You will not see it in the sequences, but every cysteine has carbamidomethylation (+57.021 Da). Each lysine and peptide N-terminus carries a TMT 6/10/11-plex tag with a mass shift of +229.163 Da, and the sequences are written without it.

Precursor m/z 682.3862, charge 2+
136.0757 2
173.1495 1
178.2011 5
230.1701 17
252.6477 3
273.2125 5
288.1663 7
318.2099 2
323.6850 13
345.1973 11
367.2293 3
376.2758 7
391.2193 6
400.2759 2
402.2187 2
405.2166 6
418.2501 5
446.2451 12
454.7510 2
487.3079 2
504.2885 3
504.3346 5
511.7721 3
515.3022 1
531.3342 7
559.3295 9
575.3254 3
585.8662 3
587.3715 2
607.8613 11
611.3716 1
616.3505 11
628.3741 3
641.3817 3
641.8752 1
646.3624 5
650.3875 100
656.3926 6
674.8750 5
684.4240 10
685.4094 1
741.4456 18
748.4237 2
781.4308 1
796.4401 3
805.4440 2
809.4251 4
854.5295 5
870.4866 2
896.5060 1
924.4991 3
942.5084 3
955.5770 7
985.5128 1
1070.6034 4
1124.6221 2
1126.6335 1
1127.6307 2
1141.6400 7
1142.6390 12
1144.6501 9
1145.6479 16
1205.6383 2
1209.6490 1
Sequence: DTLGPM[Oxidation]QK, 0.99
Chemical formula: C53[13C]8H104N12[15N]2O18S
Precursor mass error: -0.3 ppm
Backbone bonds with an ion: 6 of 7
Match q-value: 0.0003
Protein: Eukaryotic translation initiation factor 3 subunit G (Eif3g, Q9Z1D1)
Position in protein: 173-180
Neutral mass: 1362.758 Da
Ion assignments:
precursor-CH4SO^2+	650.3875
y5-CH4SO	741.4456
whole tag	230.1701
b2	446.2451
b1	345.1973
b4	616.3505
y4-CH4SO	684.4240
b3	559.3295
y7-CH4SO	955.5770
a3	531.3342
y1	376.2758
y2	504.3346
a2	418.2501
y6-CH4SO	854.5295
b7-CH4SO	924.4991
b6-CH4SO	796.4401
y5	805.4440
y2-NH3	487.3079
y4	748.4237
y3-CH4SO	587.3715

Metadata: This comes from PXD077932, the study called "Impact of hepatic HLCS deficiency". Species sampled: Mus musculus. Sample conditions: run type: fraction series; material: liver; genotype: Hlcs floxed; time: 24 h fasted; tmt mix: eGFP-injected control and iCre-injected Hlcs liver knockout; fraction: 14. Protein digestion was performed with trypsin. Instrument and fragmentation method: Orbitrap Fusion Lumos, HCD.